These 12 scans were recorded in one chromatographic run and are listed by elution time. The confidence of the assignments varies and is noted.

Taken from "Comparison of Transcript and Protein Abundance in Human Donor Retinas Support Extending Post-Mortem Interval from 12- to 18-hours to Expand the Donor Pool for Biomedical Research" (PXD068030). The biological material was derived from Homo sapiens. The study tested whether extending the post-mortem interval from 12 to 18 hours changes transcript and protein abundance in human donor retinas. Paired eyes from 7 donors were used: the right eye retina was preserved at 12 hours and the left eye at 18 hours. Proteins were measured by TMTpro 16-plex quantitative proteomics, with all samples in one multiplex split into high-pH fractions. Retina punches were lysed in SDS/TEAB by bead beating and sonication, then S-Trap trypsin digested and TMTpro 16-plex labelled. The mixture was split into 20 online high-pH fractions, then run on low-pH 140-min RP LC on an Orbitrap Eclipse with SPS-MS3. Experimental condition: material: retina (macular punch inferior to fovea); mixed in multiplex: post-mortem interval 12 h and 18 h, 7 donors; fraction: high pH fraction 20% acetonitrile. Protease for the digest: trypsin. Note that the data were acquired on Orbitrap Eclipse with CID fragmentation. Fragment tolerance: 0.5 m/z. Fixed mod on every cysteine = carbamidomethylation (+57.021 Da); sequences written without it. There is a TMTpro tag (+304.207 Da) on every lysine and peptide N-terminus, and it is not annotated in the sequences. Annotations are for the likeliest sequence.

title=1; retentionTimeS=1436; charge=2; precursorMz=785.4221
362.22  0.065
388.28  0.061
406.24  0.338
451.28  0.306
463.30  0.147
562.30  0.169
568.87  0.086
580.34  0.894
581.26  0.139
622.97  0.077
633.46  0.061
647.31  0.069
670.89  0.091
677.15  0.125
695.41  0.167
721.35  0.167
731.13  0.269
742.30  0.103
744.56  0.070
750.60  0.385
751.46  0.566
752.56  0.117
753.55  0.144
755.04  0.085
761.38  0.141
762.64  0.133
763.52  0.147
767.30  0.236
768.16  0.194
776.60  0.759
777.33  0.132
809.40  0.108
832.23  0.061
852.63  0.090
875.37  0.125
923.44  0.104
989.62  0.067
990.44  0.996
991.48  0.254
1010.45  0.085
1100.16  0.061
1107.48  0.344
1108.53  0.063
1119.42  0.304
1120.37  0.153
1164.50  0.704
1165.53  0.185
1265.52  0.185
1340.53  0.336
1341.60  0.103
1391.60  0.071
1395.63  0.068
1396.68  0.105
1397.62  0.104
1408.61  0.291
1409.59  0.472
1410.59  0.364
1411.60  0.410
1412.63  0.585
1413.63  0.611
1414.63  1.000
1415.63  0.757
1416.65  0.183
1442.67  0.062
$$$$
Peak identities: 451.28 (y1 +K) | 580.34 (y2 +E) | 695.41 (y3 +D) | 809.40 (y4 +N) | 923.44 (y5 +N) | 1010.45 (y6 +S) | 1107.48 (y7 +P) | 1164.50 (y8 +G) | 406.24 (b1 +T) | 463.30 (b2 +G) | 647.31 (b4 +PS) | 761.38 (b5 +N) | 875.37 (b6 +N) | 990.44 (b7 +D) | 1119.42 (b8 +E) | 562.30 (y2-18) | 776.60 (parent-18^2+) | 777.33 (parent-17^2+) | 581.26 (y2 isotope) | 991.48 (b7 isotope) | 1108.53 (y7 isotope) | 1120.37 (b8 isotope) | 1165.53 (y8 isotope)
Proposed sequence: TGPSNNDEK
Estimated probability: 99%
Close rivals: -

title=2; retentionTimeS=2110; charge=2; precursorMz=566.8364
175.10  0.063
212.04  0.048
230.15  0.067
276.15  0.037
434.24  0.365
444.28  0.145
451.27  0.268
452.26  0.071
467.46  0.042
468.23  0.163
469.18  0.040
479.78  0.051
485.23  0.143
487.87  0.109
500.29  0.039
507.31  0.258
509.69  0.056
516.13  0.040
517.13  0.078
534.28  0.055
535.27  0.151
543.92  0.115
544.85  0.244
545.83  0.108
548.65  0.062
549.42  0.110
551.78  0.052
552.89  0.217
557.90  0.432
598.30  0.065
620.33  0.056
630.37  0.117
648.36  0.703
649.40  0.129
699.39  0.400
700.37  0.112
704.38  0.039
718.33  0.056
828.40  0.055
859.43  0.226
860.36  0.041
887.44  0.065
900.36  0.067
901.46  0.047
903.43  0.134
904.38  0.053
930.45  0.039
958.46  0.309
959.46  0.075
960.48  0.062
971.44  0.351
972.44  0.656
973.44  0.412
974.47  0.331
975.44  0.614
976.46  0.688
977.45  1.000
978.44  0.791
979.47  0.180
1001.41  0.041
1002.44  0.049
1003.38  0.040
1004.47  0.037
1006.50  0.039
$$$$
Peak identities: 175.10 (y1 +R) | 485.23 (y4 +PNV) | 598.30 (y5 +L) | 699.39 (y6 +T) | 434.24 (b1 +E) | 535.27 (b2 +T) | 648.36 (b3 +L) | 859.43 (b5 +PN) | 958.46 (b6 +V) | 468.23 (y4-17) | 630.37 (b3-18) | 507.31 (a2) | 620.33 (a3) | 557.90 (parent-18^2+) | 469.18 (y4-17 isotope) | 649.40 (b3 isotope) | 700.37 (y6 isotope) | 860.36 (b5 isotope) | 959.46 (b6 isotope)
Proposed sequence: ETLPNVR
Estimated probability: 99%
Close rivals: -

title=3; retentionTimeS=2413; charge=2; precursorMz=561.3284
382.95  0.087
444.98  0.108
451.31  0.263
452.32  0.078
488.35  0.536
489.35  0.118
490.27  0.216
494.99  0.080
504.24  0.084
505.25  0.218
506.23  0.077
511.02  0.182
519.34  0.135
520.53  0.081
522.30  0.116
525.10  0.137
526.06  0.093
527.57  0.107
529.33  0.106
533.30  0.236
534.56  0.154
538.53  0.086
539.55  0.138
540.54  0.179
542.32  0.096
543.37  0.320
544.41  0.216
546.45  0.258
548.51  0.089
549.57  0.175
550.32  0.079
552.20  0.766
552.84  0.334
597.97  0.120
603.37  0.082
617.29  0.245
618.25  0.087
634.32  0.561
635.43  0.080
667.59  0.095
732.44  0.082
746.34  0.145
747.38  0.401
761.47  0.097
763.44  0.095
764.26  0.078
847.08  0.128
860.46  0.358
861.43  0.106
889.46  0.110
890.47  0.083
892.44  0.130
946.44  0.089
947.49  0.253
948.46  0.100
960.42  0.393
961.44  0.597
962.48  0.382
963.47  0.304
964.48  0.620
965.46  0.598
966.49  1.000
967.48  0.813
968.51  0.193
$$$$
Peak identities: 488.35 (y4) | 617.29 (y5 +E) | 746.34 (y6 +E) | 505.25 (b2 +AE) | 634.32 (b3 +E) | 747.38 (b4 +I) | 860.46 (b5 +L) | 947.49 (b6 +S) | 552.20 (parent-18^2+) | 489.35 (y4 isotope) | 506.23 (b2 isotope) | 618.25 (y5 isotope) | 635.43 (b3 isotope) | 861.43 (b5 isotope) | 948.46 (b6 isotope)
Proposed sequence: AEEILSR
Estimated probability: 50%
Close rivals: AEELLSR - 50%

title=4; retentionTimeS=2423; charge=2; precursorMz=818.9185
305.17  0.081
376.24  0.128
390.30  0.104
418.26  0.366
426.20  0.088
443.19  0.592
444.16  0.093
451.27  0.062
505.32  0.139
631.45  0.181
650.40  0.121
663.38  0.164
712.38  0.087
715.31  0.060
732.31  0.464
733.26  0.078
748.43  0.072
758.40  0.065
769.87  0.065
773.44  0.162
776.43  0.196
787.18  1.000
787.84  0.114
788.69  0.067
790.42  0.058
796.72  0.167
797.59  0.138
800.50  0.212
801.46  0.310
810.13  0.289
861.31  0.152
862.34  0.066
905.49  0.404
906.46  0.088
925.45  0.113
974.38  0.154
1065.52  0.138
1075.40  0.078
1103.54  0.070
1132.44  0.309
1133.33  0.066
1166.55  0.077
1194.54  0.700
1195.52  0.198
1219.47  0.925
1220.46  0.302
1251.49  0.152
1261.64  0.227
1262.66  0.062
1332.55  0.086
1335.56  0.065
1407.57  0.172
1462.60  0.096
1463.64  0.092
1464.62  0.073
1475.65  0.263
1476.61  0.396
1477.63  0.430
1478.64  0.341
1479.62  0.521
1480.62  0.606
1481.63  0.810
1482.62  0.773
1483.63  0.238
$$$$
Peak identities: 443.19 (y4) | 732.31 (y6 +CE) | 861.31 (y7 +E) | 974.38 (y8 +I) | 1075.40 (y9 +T) | 1132.44 (y10 +G) | 1219.47 (y11 +S) | 418.26 (b1 +L) | 505.32 (b2 +S) | 663.38 (b4 +GT) | 776.43 (b5 +I) | 905.49 (b6 +E) | 1065.52 (b7 +C) | 1194.54 (b8 +E) | 1251.49 (b9 +G) | 1462.60 (b11 +PN) | 426.20 (y4-17) | 715.31 (y6-17) | 758.40 (b5-18) | 390.30 (a1) | 748.43 (a5) | 1166.55 (a8) | 810.13 (parent-18^2+) | 444.16 (y4 isotope) | 733.26 (y6 isotope) | 862.34 (y7 isotope) | 906.46 (b6 isotope) | 1133.33 (y10 isotope) | 1195.52 (b8 isotope) | 1220.46 (y11 isotope) | 1463.64 (b11 isotope)
Proposed sequence: LSGTIECEGPNR
Estimated probability: 99%
Close rivals: -

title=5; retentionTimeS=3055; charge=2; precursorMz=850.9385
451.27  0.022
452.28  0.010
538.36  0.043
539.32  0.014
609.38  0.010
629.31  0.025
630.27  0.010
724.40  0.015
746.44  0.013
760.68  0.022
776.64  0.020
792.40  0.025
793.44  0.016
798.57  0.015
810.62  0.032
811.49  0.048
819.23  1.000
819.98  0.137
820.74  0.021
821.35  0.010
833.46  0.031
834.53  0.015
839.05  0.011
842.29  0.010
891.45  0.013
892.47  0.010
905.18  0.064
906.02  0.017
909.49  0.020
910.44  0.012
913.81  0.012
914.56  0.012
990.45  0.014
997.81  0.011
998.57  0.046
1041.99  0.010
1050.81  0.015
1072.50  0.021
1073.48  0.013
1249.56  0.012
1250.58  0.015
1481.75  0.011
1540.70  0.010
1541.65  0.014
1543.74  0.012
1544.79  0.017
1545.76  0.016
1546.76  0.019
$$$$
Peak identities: 629.31 (y5) | 810.62 (b4) | 909.49 (b5 +V) | 630.27 (y5 isotope) | 910.44 (b5 isotope)
Proposed sequence: M(+15.99)CVVVYPEVER
Estimated probability: 90%
Close rivals: -

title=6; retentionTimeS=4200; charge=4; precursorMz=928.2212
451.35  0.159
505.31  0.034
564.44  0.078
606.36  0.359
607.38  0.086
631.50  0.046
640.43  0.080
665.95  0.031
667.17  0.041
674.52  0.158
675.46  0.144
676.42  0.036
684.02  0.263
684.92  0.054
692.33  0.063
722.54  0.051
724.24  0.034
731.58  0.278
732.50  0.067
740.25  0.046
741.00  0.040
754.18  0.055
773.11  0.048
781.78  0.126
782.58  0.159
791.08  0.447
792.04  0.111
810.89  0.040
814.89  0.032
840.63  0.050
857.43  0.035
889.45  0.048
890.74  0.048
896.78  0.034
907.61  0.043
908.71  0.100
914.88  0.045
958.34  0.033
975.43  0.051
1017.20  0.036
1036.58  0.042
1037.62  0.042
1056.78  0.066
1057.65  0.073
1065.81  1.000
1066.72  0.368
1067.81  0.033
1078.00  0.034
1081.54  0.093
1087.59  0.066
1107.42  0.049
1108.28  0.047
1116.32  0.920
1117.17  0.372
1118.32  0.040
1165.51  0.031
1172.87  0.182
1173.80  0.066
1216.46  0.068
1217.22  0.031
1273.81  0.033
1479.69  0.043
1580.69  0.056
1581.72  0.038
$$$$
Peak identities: 451.35 (y1 +K) | 564.44 (y2 +L) | 1017.20 (y16^2+) | 1065.81 (y17^2+ +P) | 1116.32 (y18^2+ +T) | 1172.87 (y19^2+ +I) | 1216.46 (y20^2+ +S) | 505.31 (b2 +EA) | 606.36 (b3 +T) | 889.45 (b6 +PGE) | 1036.58 (b7 +M(+15.99)) | 1165.51 (b8 +E) | 640.43 (b9^2+ +N) | 684.02 (b10^2+ +S) | 1479.69 (b11 +I) | 1580.69 (b12 +T) | 791.08 (b12^2+) | 674.52 (y3-18) | 908.71 (y14^2+ or y5) | 607.38 (b3 isotope) | 1581.72 (b12 isotope)
Proposed sequence: EATPGEM(+15.99)ENSITPGCPVIGVVNDNSEQLK
Estimated probability: 98%
Close rivals: -

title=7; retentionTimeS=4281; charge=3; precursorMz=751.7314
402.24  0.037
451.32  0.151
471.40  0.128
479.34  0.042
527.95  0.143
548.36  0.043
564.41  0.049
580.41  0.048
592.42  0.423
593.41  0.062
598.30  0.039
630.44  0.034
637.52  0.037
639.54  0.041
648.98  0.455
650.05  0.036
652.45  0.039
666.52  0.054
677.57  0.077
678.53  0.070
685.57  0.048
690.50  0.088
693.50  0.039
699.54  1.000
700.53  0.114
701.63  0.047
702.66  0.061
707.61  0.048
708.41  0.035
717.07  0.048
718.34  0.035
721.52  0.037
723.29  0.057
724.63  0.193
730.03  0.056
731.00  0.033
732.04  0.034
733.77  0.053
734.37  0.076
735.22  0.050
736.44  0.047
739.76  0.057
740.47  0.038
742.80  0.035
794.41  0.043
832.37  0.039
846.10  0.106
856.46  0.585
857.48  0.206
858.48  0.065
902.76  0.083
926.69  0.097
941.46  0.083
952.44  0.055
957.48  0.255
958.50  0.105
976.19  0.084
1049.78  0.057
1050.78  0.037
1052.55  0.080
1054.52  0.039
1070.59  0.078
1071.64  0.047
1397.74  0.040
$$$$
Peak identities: 402.24 (y3 +VQR) | 630.44 (y5 +EV) | 856.46 (y7 +PE) | 957.48 (y8 +T) | 479.34 (y8^2+) | 1070.59 (y9 +L) | 723.29 (b4) | 794.41 (b5 +A) | 941.46 (b6 +M(+15.99)) | 471.40 (b6^2+) | 1054.52 (b7 +L) | 527.95 (b7^2+) | 592.42 (b8^2+ +E) | 648.98 (b9^2+ +L) | 1397.74 (b10 +T) | 699.54 (b10^2+) | 926.69 (b14^2+) | 976.19 (b15^2+ +V) | 690.50 (b10-18^2+) | 857.48 (y7 isotope) | 958.50 (y8 isotope) | 1071.64 (y9 isotope)
Proposed sequence: SAPYAM(+15.99)LELTPEEVVQR
Estimated probability: 99%
Close rivals: -

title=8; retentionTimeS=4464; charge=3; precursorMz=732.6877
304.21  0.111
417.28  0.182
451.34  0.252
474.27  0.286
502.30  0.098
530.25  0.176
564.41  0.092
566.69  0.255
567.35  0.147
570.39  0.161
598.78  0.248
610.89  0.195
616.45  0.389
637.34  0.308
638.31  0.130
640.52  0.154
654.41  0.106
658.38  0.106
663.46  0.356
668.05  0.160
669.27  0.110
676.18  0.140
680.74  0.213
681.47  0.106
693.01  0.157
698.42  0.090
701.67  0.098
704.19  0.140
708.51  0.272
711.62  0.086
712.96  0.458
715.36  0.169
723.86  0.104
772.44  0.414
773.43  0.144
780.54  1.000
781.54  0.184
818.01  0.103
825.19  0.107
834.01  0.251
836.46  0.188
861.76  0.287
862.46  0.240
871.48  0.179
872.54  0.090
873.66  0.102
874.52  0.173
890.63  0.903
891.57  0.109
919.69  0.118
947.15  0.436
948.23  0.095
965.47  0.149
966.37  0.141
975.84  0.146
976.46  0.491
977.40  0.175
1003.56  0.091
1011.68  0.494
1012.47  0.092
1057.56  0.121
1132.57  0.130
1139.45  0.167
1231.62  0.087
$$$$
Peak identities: 304.21 (y2 +ER) | 417.28 (y3 +L) | 530.25 (y4 +L) | 658.38 (y5 +Q) | 772.44 (y6 +N) | 871.48 (y7 +V) | 1057.56 (y9 +GE) | 610.89 (y10^2+ +Y) | 698.42 (b3 +YDD) | 976.46 (b5 +YD) | 1139.45 (b6 +Y) | 598.78 (b7^2+ +G) | 663.46 (b8^2+ +E) | 712.96 (b9^2+ +V) | 834.01 (b11^2+ +NQ) | 890.63 (b12^2+ +L) | 947.15 (b13^2+ +L) | 1011.68 (b14^2+ +E) | 654.41 (b8-18^2+) | 773.43 (y6 isotope) | 872.54 (y7 isotope) | 977.40 (b5 isotope)
Proposed sequence: YDDYDYGEVNQLLER
Estimated probability: 99%
Close rivals: -

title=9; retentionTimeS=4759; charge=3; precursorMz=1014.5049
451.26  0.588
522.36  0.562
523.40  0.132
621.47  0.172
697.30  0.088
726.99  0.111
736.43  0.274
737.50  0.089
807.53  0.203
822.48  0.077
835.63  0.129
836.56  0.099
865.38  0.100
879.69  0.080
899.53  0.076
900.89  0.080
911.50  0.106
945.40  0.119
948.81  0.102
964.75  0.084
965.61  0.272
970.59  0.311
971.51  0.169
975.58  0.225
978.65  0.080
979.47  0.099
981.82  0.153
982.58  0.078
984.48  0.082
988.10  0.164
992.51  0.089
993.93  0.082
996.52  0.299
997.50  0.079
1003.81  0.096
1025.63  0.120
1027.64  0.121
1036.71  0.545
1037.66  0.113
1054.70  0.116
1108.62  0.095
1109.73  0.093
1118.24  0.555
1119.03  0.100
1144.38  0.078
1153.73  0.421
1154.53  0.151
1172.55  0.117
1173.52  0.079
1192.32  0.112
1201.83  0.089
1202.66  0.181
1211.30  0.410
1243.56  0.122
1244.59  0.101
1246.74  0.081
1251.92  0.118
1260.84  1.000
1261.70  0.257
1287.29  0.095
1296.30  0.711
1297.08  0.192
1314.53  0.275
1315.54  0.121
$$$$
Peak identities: 451.26 (y1 +K) | 522.36 (y2 +A) | 621.47 (y3 +V) | 736.43 (y4 +D) | 807.53 (y5 +A) | 970.59 (y6 +Y) | 911.50 (b5) | 1172.55 (b7 +TC) | 1243.56 (b8 +A) | 1314.53 (b9 +A) | 1036.71 (b16^2+) | 1118.24 (b17^2+ +Y) | 1153.73 (b18^2+ +A) | 1211.30 (b19^2+ +D) | 1260.84 (b20^2+ +V) | 1296.30 (b21^2+ +A) | 1027.64 (b16-18^2+) | 1287.29 (b21-18^2+) | 984.48 (a6) | 523.40 (y2 isotope) | 737.50 (y4 isotope) | 971.51 (y6 isotope) | 1244.59 (b8 isotope) | 1315.54 (b9 isotope)
Proposed sequence: DEFTNTCAADSEIELAYADVAK
Estimated probability: 99%
Close rivals: -

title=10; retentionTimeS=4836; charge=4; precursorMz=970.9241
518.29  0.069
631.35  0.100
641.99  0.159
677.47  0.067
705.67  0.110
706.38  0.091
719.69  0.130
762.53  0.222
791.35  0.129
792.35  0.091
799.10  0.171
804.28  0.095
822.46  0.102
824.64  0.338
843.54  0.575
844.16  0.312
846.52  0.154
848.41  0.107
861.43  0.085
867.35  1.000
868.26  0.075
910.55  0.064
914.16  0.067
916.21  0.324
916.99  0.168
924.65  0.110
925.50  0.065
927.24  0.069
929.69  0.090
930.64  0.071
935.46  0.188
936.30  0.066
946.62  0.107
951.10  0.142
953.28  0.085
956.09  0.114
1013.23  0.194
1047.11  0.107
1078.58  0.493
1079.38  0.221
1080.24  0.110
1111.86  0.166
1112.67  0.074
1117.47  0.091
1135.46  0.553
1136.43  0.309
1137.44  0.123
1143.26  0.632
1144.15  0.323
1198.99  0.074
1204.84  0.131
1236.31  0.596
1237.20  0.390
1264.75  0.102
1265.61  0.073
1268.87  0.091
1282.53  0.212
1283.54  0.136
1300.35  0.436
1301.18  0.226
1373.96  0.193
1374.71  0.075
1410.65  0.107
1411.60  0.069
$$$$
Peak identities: 631.35 (y5) | 791.35 (y6 +C) | 848.41 (y7 +G) | 1143.26 (b17^2+) | 1236.31 (b18^2+ +W) | 1300.35 (b20^2+ +GA) | 1373.96 (b21^2+ +F) | 1117.47 (y10-17)
Proposed sequence: NVEM(+15.99)VEGDQGQMCINMEWGAFGDNGCLDDIR
Estimated probability: 35%
Close rivals: NVEMVEGDQGQM(+15.99)CINMEWGAFGDNGCLDDIR - 15%; NVEMVEGDQGQMCINM(+15.99)EWGAFGDNGCLDDIR - 5%

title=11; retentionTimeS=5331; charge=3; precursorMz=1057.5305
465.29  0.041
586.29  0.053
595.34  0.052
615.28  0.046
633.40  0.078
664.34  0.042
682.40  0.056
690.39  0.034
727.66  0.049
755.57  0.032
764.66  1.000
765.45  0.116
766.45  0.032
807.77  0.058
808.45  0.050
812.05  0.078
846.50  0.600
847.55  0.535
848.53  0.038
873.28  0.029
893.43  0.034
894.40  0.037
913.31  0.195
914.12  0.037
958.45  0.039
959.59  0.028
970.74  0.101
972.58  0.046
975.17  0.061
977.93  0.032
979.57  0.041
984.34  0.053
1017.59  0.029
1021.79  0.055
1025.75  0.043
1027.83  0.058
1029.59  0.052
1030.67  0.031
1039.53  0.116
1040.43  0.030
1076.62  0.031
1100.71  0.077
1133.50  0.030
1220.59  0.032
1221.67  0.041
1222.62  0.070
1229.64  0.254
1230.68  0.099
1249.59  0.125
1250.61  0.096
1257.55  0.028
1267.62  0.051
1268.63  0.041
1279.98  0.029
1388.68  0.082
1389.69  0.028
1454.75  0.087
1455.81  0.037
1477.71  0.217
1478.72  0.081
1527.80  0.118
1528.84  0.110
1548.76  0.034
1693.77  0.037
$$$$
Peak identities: 1222.62 (y13) | 1477.71 (y16 +PGT) | 1548.76 (y17 +A) | 633.40 (b3 +EAQ) | 972.58 (b6 +PEL) | 1100.71 (b7 +Q) | 1229.64 (b8 +E) | 1454.75 (b10 +PQ) | 1693.77 (b13 +PAA) | 975.17 (b16^2+ +PGT) | 846.50 (y9-18) | 1230.68 (b8 isotope) | 1455.81 (b10 isotope) | 1478.72 (y16 isotope)
Proposed sequence: EAQPELQEPQPAAPGTPGGFSEVMGSALA
Estimated probability: 90%
Close rivals: -

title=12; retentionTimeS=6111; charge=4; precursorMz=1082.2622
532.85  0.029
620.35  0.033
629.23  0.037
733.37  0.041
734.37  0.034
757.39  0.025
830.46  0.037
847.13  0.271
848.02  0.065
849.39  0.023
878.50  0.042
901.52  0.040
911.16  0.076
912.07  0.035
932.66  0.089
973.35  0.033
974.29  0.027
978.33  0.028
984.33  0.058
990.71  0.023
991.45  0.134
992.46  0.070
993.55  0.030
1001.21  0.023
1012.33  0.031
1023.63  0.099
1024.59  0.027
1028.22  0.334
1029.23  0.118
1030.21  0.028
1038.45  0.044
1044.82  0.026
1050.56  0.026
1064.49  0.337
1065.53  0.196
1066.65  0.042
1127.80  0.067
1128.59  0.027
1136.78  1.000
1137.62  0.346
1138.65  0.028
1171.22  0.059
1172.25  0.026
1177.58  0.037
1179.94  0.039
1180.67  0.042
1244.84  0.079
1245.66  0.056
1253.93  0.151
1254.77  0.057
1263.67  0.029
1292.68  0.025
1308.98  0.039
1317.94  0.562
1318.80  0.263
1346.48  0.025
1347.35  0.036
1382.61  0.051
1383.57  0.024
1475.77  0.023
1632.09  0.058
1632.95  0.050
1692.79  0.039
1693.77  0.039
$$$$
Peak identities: 620.35 (y5) | 733.37 (y6 +L) | 1064.49 (y9 +PSF) | 1177.58 (y10 +I) | 1292.68 (y11 +D) | 1692.79 (y15) | 847.13 (y15^2+) | 1028.22 (y18^2+ +SFQ) | 1023.63 (b16^2+) | 1136.78 (b18^2+ +LI) | 1253.93 (b20^2+ +SF) | 1317.94 (b21^2+ +Q) | 1065.53 (y9 isotope) | 1693.77 (y15 isotope)
Proposed sequence: DDAEGLLLMEEEGHSDLISFQPTDSDIPSFLEDSNR
Estimated probability: 90%
Close rivals: -